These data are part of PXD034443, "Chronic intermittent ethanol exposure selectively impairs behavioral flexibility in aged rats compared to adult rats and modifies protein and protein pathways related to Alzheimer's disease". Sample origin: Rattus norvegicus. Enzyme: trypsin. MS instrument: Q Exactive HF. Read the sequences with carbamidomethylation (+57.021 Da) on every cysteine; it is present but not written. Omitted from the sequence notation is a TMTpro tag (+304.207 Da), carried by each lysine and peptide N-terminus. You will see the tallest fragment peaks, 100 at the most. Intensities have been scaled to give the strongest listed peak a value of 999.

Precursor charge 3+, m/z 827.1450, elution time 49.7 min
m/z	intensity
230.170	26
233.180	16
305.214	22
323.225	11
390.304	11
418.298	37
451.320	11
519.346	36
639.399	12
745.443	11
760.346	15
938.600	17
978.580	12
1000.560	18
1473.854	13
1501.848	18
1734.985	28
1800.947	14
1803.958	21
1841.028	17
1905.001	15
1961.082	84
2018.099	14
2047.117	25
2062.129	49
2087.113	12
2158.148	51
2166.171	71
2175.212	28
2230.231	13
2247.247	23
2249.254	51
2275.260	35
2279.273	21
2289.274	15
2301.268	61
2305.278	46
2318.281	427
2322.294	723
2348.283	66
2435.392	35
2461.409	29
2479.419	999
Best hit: LTPESQSKPLETSK and a sodium ion in place of a proton (+21.982 Da), position not fixed by the fragments (possible, 40%)
Peak assignments:
  2479.419 precursor
  1961.082 y(12)
  2062.129 y(13)
  418.298 b(1)
  519.346 b(2)
  1734.985 y(10)
  305.214 whole tag
  1000.560 y(6)
  1841.028 b(11)
  639.399 y(3)
  390.304 a(1)
  745.443 b(4)
  451.320 y(1)